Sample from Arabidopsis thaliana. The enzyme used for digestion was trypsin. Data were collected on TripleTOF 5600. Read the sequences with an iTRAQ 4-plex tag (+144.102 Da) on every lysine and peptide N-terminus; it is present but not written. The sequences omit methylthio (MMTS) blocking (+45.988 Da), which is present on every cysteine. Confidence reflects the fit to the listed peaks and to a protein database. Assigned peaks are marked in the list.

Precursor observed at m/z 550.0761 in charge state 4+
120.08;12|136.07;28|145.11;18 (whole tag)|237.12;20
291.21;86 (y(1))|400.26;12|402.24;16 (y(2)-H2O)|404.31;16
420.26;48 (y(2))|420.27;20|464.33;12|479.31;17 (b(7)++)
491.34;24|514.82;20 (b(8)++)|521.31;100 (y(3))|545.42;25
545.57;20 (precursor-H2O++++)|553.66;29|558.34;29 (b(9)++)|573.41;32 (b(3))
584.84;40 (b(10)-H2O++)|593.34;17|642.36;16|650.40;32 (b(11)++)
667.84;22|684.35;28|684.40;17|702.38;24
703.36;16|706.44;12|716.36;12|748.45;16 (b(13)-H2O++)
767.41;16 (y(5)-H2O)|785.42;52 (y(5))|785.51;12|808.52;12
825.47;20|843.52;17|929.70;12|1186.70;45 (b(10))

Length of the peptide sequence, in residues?
The peptide has 17 residues.

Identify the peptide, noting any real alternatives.
GVKPSSLASAIITYTEK
Confidence: 99%

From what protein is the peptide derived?
Root phototropism protein 2 (RPT2, Q682S0), residues 212 to 228; number of other genes with the same peptide: 4.

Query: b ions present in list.
b3, b7, b8, b9, b10 and b11.

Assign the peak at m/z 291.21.
Peak at m/z 291.21, assigned y(1): the last residue (K), charge 1+.